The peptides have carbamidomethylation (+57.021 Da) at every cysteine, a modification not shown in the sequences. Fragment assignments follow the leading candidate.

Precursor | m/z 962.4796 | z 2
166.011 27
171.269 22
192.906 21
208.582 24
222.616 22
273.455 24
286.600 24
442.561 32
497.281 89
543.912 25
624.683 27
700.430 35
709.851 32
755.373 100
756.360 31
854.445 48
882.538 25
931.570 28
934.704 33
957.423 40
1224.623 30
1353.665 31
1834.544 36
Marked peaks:
mz,ion
497.28,y4
755.37,y7
854.45,y8
957.42,b8
1224.62,y11
1353.67,y12
Suggested sequence: SVQQQEQELVGSNPPQR
Probability: 90%
Also possible: nothing close
Modifications: none
Chemical formula: C79H130N26O30
Explained intensity: 42%
Cleavages seen: 6 of 16
Protein: Isoform DPPX-S of A-type potassium channel modulatory protein DPP6 (DPP6, P42658-2)
Location: 13-29
Order taken from the database: S1-Q5, Q7-E8, G11-N13, P14-R17

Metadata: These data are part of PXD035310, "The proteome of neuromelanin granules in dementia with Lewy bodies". Sample from Homo sapiens. The protease here was trypsin. Setup: Orbitrap Fusion Lumos, HCD.